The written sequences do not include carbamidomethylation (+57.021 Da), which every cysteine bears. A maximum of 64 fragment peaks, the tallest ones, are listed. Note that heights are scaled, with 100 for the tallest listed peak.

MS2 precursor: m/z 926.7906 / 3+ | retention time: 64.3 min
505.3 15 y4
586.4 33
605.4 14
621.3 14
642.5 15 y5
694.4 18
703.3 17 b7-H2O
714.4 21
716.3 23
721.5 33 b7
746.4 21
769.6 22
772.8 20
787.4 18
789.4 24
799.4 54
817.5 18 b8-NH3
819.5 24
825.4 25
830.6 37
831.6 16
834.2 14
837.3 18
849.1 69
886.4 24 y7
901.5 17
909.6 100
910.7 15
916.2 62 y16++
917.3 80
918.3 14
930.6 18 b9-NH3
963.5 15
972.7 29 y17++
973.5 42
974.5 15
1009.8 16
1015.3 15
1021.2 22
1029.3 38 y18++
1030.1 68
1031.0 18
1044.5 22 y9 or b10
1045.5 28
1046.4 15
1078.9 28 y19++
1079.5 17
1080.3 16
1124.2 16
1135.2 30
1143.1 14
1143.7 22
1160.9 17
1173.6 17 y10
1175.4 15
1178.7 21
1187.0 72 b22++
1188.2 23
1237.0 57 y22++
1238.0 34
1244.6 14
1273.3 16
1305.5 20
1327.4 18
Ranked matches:
#1 YAATSQVLLPSKDVMQ[+0.9840]GTDEHVVCK at M+1 | 80%
Observed mass: 2777.350 Da (M+1 peak)

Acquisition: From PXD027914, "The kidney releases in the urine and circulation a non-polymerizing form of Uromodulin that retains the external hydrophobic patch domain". Sample source (organism): Homo sapiens. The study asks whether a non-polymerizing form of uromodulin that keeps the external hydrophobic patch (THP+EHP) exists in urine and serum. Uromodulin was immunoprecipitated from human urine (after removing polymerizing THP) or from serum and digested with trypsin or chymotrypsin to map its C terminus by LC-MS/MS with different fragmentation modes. The digest was prepared with trypsin. The fragmentation method was CID. Expect fragment mass errors of up to 0.5 m/z.